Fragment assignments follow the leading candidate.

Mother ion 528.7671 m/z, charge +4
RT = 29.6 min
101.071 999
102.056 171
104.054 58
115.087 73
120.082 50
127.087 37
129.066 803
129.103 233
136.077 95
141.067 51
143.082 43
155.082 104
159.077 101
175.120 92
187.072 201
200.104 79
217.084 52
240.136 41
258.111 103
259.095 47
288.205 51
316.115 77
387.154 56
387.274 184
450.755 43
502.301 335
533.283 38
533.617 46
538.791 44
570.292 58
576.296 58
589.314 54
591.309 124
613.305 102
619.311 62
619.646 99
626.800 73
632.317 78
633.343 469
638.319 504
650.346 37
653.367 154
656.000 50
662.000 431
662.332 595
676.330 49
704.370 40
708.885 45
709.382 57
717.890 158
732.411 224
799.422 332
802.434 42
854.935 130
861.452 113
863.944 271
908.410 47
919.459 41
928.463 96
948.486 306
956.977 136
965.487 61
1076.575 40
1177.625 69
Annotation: 175.120 (y1 +R); 288.205 (y2 +L); 387.274 (y3 +V); 502.301 (y4 +D); 633.343 (y5 +M); 732.411 (y6 +V); 861.452 (y7 +E); 948.486 (y8 +S); 1076.575 (y9 +K); 538.791 (y9++); 1177.625 (y10 +T); 589.314 (y10++); 653.367 (y11++ +K); 717.890 (y12++ +E); 799.422 (y13++ +Y); 533.283 (y13+++); 863.944 (y14++ +E); 576.296 (y14+++); 928.463 (y15++ +E); 619.311 (y15+++); 956.977 (y16++ +G); 638.319 (y16+++); 662.000 (y17+++ +A); 129.066 (b2 +GA); 200.104 (b3 +A); 708.885 (y12-H2O++); 709.382 (y12-NH3++); 854.935 (y14-H2O++); 919.459 (y15-H2O++); 101.071 (a2); 115.087 (internal AA-CO); 143.082 (internal AA); 159.077 (internal GE-CO); 187.072 (internal GE); 217.084 (internal SE); 258.111 (internal AGE); 259.095 (internal EE); 316.115 (internal GEE); 387.154 (internal AGEE); 102.056 (imm E); 104.054 (imm M); 136.077 (imm Y); 533.617 (y13+++ M+1); 619.646 (y15+++ M+1); 662.332 (y17+++ M+1)
Suggested sequence: GAAGEEYEKTKSEVMDVLR
Reliability: high
Other contenders: none
Mods: none
Matched intensity: 86%
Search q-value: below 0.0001
Protein match: Clp protease ClpC (C3Y92_06035, A0A4P6HI48)
Precursor neutral mass: 2111.039 Da
Stretches of unproven order: G1-A2

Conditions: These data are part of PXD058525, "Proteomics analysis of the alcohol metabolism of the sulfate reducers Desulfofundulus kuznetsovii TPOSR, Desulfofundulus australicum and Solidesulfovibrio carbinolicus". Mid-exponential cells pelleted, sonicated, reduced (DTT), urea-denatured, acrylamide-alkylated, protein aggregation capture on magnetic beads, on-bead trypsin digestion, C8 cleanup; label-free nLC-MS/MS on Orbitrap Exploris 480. The sample: material: cells; genotype: wild type; treatment: electron donor: methanol; dose: 20 mM; medium: sulfate basal medium with cobalt and vitamin B12; time: mid-exponential phase. The proteins were cleaved with trypsin. Mass spectrometer Orbitrap Exploris 480, fragmentation HCD.